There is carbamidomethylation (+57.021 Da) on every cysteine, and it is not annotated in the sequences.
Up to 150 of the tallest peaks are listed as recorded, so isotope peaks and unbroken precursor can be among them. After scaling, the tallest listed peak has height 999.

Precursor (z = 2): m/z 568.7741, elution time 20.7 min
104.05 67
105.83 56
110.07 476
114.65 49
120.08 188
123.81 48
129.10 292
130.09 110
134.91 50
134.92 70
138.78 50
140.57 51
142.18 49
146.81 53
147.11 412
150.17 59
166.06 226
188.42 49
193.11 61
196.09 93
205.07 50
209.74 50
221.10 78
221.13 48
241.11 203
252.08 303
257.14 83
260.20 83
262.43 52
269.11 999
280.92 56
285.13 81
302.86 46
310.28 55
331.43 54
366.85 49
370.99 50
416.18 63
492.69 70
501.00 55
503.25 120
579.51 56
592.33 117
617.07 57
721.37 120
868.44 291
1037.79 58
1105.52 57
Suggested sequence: MHFESGSTLK
Chance of being right: 99%
Modified residues: none | Elemental formula: C49H77N13O16S | Calculated mass: 1135.5332 Da | Explained intensity: 63% | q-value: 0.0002 | Source protein: Ubiquitin carboxyl-terminal hydrolase isozyme L3 (Uchl3, Q9JKB1) | Residues: 111-120 | Taxon: Mus musculus | Observed mass: 1135.534 Da | Residues the ladder does not order: S5-T8
Interpreted peaks: Imm-M (104.05) | Imm-H (110.07) | Imm-F (120.08) | y1-18 (129.10) | y1-17 (130.09) | y1 (147.11) | a2 (241.11) | internal-HF-28 (257.14) | y2 (260.20) | b2 (269.11) | internal-HF (285.13) | b3 (416.18) | y9^2+ (503.25) | y6 (592.33) | y7 (721.37) | y8 (868.44)

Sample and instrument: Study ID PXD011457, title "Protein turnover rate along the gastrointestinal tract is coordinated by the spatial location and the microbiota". Material from Mus musculus was analysed. Recorded for this sample: treatment: germ-free. The proteins were cleaved with trypsin. For these spectra the fragmentation method was HCD.